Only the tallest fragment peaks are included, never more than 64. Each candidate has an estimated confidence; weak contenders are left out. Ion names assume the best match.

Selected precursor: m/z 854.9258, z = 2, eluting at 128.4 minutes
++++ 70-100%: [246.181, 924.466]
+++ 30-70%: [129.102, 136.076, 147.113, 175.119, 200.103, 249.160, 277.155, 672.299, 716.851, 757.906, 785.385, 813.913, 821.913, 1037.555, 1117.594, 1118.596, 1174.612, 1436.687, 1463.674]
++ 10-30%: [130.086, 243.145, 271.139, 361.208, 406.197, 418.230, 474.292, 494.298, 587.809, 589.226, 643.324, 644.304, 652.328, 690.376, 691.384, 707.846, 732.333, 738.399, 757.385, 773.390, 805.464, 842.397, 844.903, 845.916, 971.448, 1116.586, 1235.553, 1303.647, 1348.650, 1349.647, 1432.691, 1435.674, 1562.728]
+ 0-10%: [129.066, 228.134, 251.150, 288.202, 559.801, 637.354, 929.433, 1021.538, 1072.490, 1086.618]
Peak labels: y1 +K (147.11), y2 +V (246.18), y3 +D (361.21), y4 +L (474.29), y5 +Y (637.35), y6 +T (738.40), y8 +GE (924.47), y9 +I (1037.56), y10 +H (1174.61), y10++ (587.81), y11 +E (1303.65), y11++ (652.33), y12 +E (1432.69), y12++ (716.85), y13++ +L (773.39), b2 +YL (277.16), b3 +E (406.20), b5 +EH (672.30), b6 +I (785.39), b7 +G (842.40), b8 +E (971.45), b9 +T (1072.49), b10 +Y (1235.55), b11 +L (1348.65), b12 +D (1463.67), b12++ (732.33), b13 +V (1562.73), y1-H2O (129.10), y1-NH3 (130.09), y11-H2O++ (643.32), y12-H2O++ (707.85), a2 (249.16), a5 (644.30), a6 (757.39), a12 (1435.67), precursor-H2O++ (845.92), HI internal (251.15), Y immonium (136.08), b11 M+1 (1349.65)
Putative IDs:
1. YLEEHIGETYLDVK | firm
Mods: none
Calculated mass: 1707.8356 Da
Explained intensity: 67%
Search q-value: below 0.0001
Source protein: Smallminded, isoform A (smid, Q9VS62)
Protein positions: 20-33
Species: Drosophila melanogaster
Observed mass: 1707.837 Da
Stretches of unproven order: none

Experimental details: The sample was taken from Drosophila melanogaster. Recorded for this sample: strain: S2R+; material: cells; genotype: control knockdown (lacZ dsRNA). The proteins had been digested by trypsin. Spectra from Q Exactive Plus, fragmentation method HCD.